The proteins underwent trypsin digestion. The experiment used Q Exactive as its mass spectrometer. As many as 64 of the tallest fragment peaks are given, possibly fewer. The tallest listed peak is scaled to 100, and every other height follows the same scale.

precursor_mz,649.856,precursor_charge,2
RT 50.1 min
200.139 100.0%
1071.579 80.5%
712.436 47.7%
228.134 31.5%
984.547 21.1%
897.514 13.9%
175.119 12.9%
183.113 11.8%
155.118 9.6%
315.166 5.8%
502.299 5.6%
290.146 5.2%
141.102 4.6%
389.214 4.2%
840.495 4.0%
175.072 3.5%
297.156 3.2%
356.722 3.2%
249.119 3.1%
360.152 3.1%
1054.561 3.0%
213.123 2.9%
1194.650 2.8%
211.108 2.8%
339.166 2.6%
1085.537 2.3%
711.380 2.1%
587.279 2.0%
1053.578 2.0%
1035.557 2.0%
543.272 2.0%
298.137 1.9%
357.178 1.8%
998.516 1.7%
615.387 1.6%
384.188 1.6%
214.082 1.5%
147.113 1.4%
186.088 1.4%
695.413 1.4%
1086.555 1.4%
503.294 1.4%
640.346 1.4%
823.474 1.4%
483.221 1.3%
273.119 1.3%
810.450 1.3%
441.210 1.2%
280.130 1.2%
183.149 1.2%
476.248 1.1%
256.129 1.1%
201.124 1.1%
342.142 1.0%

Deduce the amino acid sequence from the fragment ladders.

Precursor at m/z 649.856 and 2+, hence neutral mass 1297.697 Da.

y ladder, starting at 19.018 for water plus a proton, read from the C-terminus:
y1 175.119: +156.101 = R
y2 290.146: +115.027 = D
y3 389.214: +99.068 = V
y4 502.299: +113.085 = L/I
y5 615.387: +113.088 = L/I
y6 712.436: +97.049 = P
y7 840.495: +128.059 = Q
y8 897.514: +57.019 = G
y9 984.547: +87.033 = S
y10 1071.579: +87.032 = S
What is left from the last y ion to MH+: 227.13 = a gap consistent with A + R, or L/I + N, or Q + V

b ladder (N-terminus first), start = proton (1.007):
b2 228.134: +227.127 = a gap consistent with A + R, or L/I + N, or Q + V
b3 315.166: +87.032 = S
b ion 587.279: +272.113 = a gap, not read here

Putting the steps together: {227.127}SSGQPLLVDR. This is not a full sequence. L is written for L/I.

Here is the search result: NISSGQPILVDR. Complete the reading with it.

The gap of 227.127 is NI, calculated 227.127.
Total: 1297.699 Da calculated, 1297.697 Da from the precursor.

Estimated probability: 99%
Assignments: 175.072 internal SS | 175.119 y1 | 183.113 internal IS-H2O | 186.088 internal GQ | 200.139 a2 | 201.124 internal IS | 211.108 b2-NH3 | 228.134 b2 | 273.119 y2-NH3 | 290.146 y2 | 297.156 b3-H2O | 298.137 b3-NH3 | 315.166 b3 | 356.722 y6^2 | 360.152 internal SSGQ | 384.188 b4-H2O | 389.214 y3 | 441.210 b5-H2O | 502.299 y4 | 587.279 b6 | 615.387 y5 | 695.413 y6-NH3 | 712.436 y6 | 823.474 y7-NH3 | 840.495 y7 | 897.514 y8 | 984.547 y9 | 1053.578 y10-H2O | 1054.561 y10-NH3 | 1071.579 y10